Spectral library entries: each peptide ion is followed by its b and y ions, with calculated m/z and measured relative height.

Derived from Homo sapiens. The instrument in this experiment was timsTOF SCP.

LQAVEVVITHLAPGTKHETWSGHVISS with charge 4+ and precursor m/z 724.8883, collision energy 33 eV
242.150 72 b2
300.161 92 y6++
313.187 68 b3
412.255 32 b4
542.293 50 y5
599.315 22 y6
620.291 74 y11++
640.366 41 b6
684.339 67 y12++
903.960 66 y17++
962.536 85 b18++
972.490 58 y18++
973.474 42 y9
1023.014 100 y19++
1102.516 32 y10

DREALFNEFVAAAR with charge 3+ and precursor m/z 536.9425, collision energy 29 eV
246.156 13 y2
272.135 10 b2
293.153 21 b5++
317.193 56 y3
366.687 18 b6++
388.230 65 y4
401.178 15 b3
472.215 6 b4
487.299 100 y5
488.230 16 b8++
585.299 50 b5
634.367 44 y6
732.367 41 b6
747.397 11 y13++
763.410 11 y7
846.410 22 b7
877.453 5 y8
975.453 20 b8
1122.521 15 b9

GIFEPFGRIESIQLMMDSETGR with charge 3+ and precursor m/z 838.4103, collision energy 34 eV
549.263 41 y5
584.260 85 y10++
617.317 67 b11++
664.290 73 y6
737.888 100 b13++
795.330 67 y7
859.950 30 b15++
911.943 64 y16++
926.371 69 y8
1034.004 16 y18++
1039.455 34 y9

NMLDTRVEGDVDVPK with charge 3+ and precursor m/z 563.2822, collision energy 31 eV
244.166 65 y2
343.234 54 y3
359.175 47 b3
474.202 39 b4
557.299 35 y10++
557.329 40 y5
575.249 44 b5
607.822 62 y11++
665.336 100 y12++
672.356 48 y6
673.306 54 b12++
721.878 62 y13++
729.378 38 y7
787.398 33 y14++
858.420 39 y8

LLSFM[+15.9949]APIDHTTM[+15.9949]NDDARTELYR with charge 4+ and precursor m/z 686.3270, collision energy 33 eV
227.175 46 b2
341.182 95 y5++
454.751 72 y7++
512.265 92 y8++
776.401 7 b7
869.894 100 y14++
927.408 61 y15++
1032.476 75 y17++

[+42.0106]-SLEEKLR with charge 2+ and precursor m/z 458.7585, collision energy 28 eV
243.134 15 b2
288.203 18 y2
372.177 25 b3
416.298 52 y3
501.219 13 b4
545.341 100 y4
674.383 86 y5
787.467 13 y6

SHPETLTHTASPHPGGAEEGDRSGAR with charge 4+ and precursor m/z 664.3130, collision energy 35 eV
225.098 44 b2
273.659 57 y5++
303.178 23 y3
390.210 22 y4
424.204 86 y8++
452.220 51 b8++
524.244 71 y10++
546.311 33 y5
629.792 46 y13++
630.304 75 b12++
665.325 53 b6
698.322 38 y14++
718.359 34 y7
746.848 34 y15++
747.360 94 b14++
766.373 34 b7
825.883 100 y17++
876.406 45 y18++
944.936 61 y19++
976.444 33 y9
1102.526 33 y22++

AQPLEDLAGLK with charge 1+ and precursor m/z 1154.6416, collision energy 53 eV
501.340 100 y5
767.393 59 b7
838.430 58 b8
895.452 51 b9
955.546 82 y9
1008.536 83 b10

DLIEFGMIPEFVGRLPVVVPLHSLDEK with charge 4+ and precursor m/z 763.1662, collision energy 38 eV
229.118 57 b2
276.155 43 y2
342.202 70 b3
391.182 53 y3
421.224 44 y7++
469.751 54 y8++
471.245 51 b4
504.266 20 y4
568.819 85 y10++
591.298 43 y5
618.313 66 b5
675.335 32 b6
728.357 24 y6
806.375 33 b7
841.441 33 y7
879.517 47 y16++
938.494 26 y8
953.051 100 y17++
1017.573 22 y18++
1066.099 60 y19++
1122.641 67 y20++
1136.631 47 y10

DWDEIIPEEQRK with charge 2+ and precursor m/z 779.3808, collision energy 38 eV
417.140 60 b3
431.272 65 y3
546.183 57 b4
659.267 87 b5
689.358 47 y5
772.351 100 b6
786.410 65 y6
899.495 81 y7
1012.579 48 y8
1256.648 49 y10

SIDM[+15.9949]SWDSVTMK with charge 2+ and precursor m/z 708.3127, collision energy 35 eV
316.150 65 b3
379.201 74 y3
463.186 28 b4
565.301 100 y5
866.408 89 y7